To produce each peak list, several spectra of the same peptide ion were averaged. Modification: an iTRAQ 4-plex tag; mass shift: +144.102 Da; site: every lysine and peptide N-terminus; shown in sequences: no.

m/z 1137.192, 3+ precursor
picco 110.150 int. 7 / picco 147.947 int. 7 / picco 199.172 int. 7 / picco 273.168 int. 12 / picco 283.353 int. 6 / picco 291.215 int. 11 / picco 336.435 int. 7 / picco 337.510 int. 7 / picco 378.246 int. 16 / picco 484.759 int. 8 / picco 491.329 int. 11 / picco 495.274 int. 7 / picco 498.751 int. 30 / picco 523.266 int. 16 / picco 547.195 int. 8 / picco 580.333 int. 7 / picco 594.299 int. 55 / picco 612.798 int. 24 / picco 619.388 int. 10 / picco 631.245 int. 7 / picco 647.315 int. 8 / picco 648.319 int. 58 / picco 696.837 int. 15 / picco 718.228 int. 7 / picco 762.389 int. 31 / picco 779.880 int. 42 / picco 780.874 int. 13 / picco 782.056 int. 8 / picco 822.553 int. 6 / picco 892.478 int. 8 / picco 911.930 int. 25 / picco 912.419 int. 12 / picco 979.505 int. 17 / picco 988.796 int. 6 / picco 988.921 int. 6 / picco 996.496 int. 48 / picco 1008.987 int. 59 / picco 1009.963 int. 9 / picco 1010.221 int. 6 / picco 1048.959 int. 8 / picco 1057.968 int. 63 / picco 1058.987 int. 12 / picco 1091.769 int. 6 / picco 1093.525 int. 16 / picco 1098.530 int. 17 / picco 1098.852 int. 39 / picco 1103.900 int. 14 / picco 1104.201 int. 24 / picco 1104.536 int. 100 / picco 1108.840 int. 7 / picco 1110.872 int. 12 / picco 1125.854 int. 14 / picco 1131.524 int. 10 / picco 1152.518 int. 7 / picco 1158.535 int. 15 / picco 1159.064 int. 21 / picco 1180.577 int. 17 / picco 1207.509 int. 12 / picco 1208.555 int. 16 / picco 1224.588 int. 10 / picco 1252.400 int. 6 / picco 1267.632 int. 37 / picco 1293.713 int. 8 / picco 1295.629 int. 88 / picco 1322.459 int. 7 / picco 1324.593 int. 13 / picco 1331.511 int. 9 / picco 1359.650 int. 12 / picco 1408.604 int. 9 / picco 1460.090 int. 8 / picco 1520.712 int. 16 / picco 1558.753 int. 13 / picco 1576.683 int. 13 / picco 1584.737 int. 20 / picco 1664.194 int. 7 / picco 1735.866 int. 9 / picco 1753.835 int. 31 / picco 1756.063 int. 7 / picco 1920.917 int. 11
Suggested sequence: QSYAPAPHPMAPPS[Phospho]PSTNSSSNSSGEQLSK
ID confidence: probable, 95%
Lower-ranked matches: none
PTMs: phosphorylation on S14
Formula: C135[13C]6H222N39[15N]2O53PS
Backbone bonds with an ion: 16 of 29
Protein's organism: Mus musculus
Order not fixed by the main ion series: S2-Y3, P5-A6, P7-H8, P9-M10, P13-S19, S21-N22, S24-E26
Assigned peaks: 273.168 -> b1; 291.215 -> y1; 378.246 -> y2; 491.329 -> y3; 495.274 -> a3; 498.751 -> b8^2; 523.266 -> b3; 594.299 -> b4; 612.798 -> b10^2; 619.388 -> y4; 648.319 -> b11^2; 696.837 -> b12^2; 762.389 -> b6; 779.880 -> b14-98^2; 892.478 -> y7; 979.505 -> y8; 996.496 -> b8; 1008.987 -> y19-98^2; 1048.959 -> y19-18^2; 1057.968 -> y19^2; 1104.536 -> p-98^3; 1131.524 -> p-17^3; 1158.535 -> y22-98^2; 1180.577 -> y10; 1207.509 -> y22^2; 1224.588 -> b10; 1267.632 -> y11; 1295.629 -> b11; 1324.593 -> y24^2; 1359.650 -> y26-98^2; 1408.604 -> y26^2; 1460.090 -> b27^2; 1558.753 -> b14-98

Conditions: In terms of species, the sample is from Mus musculus. Precursor fragmentation: HCD.